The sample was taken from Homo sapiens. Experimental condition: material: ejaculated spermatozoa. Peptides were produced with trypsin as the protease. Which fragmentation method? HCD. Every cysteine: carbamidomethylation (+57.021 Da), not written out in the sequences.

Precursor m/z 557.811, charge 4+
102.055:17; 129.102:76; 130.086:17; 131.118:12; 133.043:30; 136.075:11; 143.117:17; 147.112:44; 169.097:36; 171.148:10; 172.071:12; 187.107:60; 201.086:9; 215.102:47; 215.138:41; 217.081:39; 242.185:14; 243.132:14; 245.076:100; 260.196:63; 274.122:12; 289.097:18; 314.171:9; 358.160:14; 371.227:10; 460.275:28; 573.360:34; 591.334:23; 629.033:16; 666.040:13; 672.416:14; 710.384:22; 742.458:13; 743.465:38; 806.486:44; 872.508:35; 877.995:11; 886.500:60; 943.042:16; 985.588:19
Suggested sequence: VDELCGALKEKLEAVIAELK
Reliability: 99%
Modifications: only the fixed ones; Elemental formula: C98H170N24O32S; Theoretical neutral mass: 2227.2134 Da; Matched intensity: 89%; Bonds covered: 13 of 19; From protein: Thioredoxin domain-containing protein 2 (TXNDC2, Q86VQ3); Location: 534-553; Organism: Homo sapiens; Precursor neutral mass: 2227.215 Da; Order taken from the database: G6-A7, L8-K11, A14-V15, A17-E18
Interpreted peaks: 147.11 y1, 260.20 y2, 460.28 y4, 573.36 y5, 743.47 y7, 872.51 y8, 985.59 y9, 742.46 y13++, 806.49 y15++, 886.50 y16++, 591.33 y16+++, 943.04 y17++, 629.03 y17+++, 710.38 y19+++, 215.10 b2, 129.10 y1-H2O, 130.09 y1-NH3, 242.19 y2-H2O, 371.23 y3-H2O, 878.00 y16-NH3++, 187.11 a2, 201.09 EA internal, 215.14 EL-CO internal, 217.08 DE-CO internal, 243.13 EL internal, 245.08 DE internal, 274.12 LC internal, 289.10 CGA internal, 314.17 LEA internal, 358.16 DEL internal, 102.06 Imm-E, 133.04 Imm-C(cam)